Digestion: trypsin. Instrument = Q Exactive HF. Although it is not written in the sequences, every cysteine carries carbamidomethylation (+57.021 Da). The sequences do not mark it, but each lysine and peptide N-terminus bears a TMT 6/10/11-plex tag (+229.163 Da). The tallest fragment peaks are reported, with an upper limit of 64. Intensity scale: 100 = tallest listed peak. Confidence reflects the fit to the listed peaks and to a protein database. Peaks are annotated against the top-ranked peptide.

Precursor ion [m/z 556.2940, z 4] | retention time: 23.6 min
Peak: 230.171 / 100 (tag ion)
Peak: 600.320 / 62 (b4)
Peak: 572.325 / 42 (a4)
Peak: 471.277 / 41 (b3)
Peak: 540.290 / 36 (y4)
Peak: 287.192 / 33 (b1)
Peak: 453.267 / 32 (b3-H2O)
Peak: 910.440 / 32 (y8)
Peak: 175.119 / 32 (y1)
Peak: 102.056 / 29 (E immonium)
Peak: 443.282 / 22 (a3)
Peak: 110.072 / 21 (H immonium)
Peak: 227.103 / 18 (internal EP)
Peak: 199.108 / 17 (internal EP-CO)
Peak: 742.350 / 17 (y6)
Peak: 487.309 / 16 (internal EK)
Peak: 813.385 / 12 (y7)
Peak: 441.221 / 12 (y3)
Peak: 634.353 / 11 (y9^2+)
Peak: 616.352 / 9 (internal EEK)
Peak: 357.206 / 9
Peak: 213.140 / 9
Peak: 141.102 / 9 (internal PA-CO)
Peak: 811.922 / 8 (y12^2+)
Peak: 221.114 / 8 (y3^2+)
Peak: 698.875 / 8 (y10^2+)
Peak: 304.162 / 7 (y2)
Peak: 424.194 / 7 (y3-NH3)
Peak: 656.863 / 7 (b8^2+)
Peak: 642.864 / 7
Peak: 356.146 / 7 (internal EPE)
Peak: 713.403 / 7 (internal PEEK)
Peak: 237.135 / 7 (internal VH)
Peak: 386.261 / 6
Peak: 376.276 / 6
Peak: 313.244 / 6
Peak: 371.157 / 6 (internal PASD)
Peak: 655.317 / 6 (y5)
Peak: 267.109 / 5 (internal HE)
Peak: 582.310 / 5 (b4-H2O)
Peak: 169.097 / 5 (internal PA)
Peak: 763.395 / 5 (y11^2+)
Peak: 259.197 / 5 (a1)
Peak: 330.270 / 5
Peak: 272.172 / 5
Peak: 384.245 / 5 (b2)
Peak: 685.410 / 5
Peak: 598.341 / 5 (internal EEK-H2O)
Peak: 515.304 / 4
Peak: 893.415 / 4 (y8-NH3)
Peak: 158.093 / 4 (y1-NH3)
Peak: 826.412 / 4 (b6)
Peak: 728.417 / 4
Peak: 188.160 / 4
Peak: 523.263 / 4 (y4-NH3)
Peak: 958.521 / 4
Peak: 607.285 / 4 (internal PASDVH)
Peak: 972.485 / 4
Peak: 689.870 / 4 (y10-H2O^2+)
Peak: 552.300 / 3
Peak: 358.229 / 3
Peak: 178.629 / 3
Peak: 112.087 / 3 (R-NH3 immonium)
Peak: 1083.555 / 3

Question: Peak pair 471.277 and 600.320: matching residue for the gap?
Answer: The peaks are 129.043 apart, matching glutamate (E) with residue mass 129.043.

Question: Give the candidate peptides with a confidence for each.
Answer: GPSEPEEKPASDVHER (99%)

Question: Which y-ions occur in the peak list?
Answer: y1, y2, y3, y4, y5, y6, y7, y8, y9, y10, y11 and y12.

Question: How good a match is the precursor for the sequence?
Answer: The error is +4.0 ppm relative to the theoretical m/z of 556.2918.

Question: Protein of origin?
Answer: Obscurin (Obscn, A2AAJ9), residues 6301 to 6316.

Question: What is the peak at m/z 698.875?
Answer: It is y10^2+ at m/z 698.875: the last 10 residues (EKPASDVHER), charge 2+.